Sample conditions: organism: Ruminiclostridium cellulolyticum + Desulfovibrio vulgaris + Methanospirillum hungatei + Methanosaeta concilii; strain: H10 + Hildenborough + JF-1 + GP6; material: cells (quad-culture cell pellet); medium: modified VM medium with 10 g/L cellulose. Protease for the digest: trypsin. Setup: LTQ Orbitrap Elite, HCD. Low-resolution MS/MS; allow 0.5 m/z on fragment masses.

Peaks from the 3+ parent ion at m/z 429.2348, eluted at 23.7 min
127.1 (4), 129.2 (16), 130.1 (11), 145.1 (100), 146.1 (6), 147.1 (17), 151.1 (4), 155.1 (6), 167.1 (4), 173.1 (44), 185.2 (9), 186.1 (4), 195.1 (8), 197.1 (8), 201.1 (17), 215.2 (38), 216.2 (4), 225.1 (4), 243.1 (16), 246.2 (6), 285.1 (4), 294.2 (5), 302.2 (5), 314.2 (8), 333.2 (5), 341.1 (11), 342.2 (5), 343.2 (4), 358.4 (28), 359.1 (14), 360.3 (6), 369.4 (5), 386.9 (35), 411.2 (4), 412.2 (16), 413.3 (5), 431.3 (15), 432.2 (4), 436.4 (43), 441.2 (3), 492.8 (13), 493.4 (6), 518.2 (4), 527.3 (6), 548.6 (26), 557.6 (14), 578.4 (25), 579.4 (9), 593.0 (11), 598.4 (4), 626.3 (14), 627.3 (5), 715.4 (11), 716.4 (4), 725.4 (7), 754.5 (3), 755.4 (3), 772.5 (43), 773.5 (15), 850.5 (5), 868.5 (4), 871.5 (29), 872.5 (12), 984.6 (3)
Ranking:
#1 TAEIVGHFANVK (firm)
Elemental formula: C58H92N16O17 | Monoisotopic mass: 1284.6826 Da | Error: -0.1 ppm | Matched intensity: 64% | Backbone bonds with an ion: 10 of 11 | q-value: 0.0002
Peak annotations: 129.2 is y1-H2O+ | 145.1 is a2+ | 147.1 is y1+ | 155.1 is b2-H2O+ | 173.1 is b2+ | 246.2 is y2+ | 302.2 is b3+ | 358.4 is y6++ | 386.9 is y7++ | 431.3 is y4+ | 432.2 is y4+ iso1 | 436.4 is y8++ | 492.8 is y9++ | 548.6 is y10-H2O++ | 557.6 is y10++ | 578.4 is y5+ | 579.4 is y5+ iso1 | 593.0 is y11++ | 715.4 is y6+ | 716.4 is y6+ iso1 | 772.5 is y7+ | 773.5 is y7+ iso1 | 871.5 is y8+ | 872.5 is y8+ iso1 | 984.6 is y9+